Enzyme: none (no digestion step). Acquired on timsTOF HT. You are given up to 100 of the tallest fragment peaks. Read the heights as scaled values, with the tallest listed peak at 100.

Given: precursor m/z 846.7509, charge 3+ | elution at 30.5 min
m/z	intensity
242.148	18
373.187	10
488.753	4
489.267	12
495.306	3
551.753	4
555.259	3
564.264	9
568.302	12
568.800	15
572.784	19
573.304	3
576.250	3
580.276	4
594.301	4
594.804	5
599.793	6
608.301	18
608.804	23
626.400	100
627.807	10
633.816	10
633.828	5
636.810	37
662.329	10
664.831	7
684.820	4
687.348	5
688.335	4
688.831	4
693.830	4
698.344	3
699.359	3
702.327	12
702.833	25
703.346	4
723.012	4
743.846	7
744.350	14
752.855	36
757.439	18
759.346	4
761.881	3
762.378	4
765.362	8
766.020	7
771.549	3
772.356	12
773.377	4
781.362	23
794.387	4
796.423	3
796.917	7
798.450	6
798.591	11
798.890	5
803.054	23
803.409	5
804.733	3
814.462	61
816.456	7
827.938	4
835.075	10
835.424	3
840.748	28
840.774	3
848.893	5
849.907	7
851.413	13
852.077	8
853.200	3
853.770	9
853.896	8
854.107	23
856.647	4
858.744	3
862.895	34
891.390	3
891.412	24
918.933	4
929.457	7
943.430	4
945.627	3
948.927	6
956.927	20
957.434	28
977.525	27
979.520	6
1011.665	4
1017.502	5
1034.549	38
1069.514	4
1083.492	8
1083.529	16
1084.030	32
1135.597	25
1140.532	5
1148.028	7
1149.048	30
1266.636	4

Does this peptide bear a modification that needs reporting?
No modifications to list.

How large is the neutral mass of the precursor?
M = (m/z − 1.00728) × 3 = 2537.231 Da.

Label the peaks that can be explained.
626.40 -> y5, 814.46 -> y7, 1034.55 -> y9, 636.81 -> b13^2, 752.86 -> b15^2, 862.90 -> b17^2, 1084.03 -> y21^2 13C, 1149.05 -> y22^2, 840.75 -> parent-18^3, 957.43 -> b19^2 13C, 977.53 -> y8, 1135.60 -> y10, 891.41 -> b18^2, 608.80 -> b12^2 13C, 781.36 -> b16^2, 956.93 -> b19^2, 572.78 -> b11^2, 242.15 -> b2, 608.30 -> b12^2, 757.44 -> y6, 1083.53 -> y21^2, 568.80 -> y10^2 13C, 744.35 -> b15-17^2, 568.30 -> y10^2, 702.33 -> b14^2, 489.27 -> y8^2, 772.36 -> b16-18^2, 633.82 -> y11^2, 662.33 -> y12^2, 373.19 -> b3, 627.81 -> b13-18^2, 564.26 -> b11-17^2, 853.90 -> b17-18^2, 1083.49 -> b21^2, 929.46 -> b9, 743.85 -> b15-18^2, 599.79 -> b12-17^2, 1140.53 -> y22-17^2, 1017.50 -> y9-17, 693.83 -> b14-17^2, 762.38 -> y14^2 13C, 1266.64 -> y11, 495.31 -> int PRQI, 761.88 -> y14^2

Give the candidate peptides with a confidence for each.
* LQMGTNRGASQAGMTGYGMPRQIL [99%]

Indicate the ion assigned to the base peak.
At m/z 626.400: y5, corresponding to the last 5 residues (PRQIL), charge 1+.